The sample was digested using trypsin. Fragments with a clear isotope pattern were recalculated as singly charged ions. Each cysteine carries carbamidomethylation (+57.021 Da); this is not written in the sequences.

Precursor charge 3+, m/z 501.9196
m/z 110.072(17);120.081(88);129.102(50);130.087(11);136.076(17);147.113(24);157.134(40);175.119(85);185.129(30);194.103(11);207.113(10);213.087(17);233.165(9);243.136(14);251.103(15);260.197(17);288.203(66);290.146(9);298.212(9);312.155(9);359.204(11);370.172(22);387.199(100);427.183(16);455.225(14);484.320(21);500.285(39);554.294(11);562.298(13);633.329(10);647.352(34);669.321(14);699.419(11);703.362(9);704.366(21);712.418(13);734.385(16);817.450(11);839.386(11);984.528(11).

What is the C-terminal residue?
Arginine, i.e. R.

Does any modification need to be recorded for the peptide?
No.

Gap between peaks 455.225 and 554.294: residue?
The gap is 99.069, which matches valine (V), residue mass 99.068.

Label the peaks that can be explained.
[(175.119, "y1 +R"), (290.146, "y2 +D"), (387.199, "y3 +P"), (194.103, "y3++"), (500.285, "y4 +L"), (647.352, "y5 +F"), (734.385, "y6 +S"), (455.225, "b4"), (554.294, "b5 +V"), (669.321, "b6 +D"), (370.172, "y3-NH3"), (839.386, "b8-H2O"), (213.087, "int PD"), (312.155, "int PDV"), (427.183, "int PDVD"), (120.081, "imm. F")]

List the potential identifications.
KNPDVDTSFLPDR
Reliability: secure
Alternative assignments: n/a

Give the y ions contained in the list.
y1, y2, y3, y4, y5 and y6.

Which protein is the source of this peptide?
Protein FAM50 homolog (LOC118263846, A0A2H1WS75, Spodoptera frugiperda), residues 166 to 178; number of other genes with the same peptide: 1.

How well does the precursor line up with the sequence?
Theory gives m/z 501.9195; the error is then +0.3 ppm.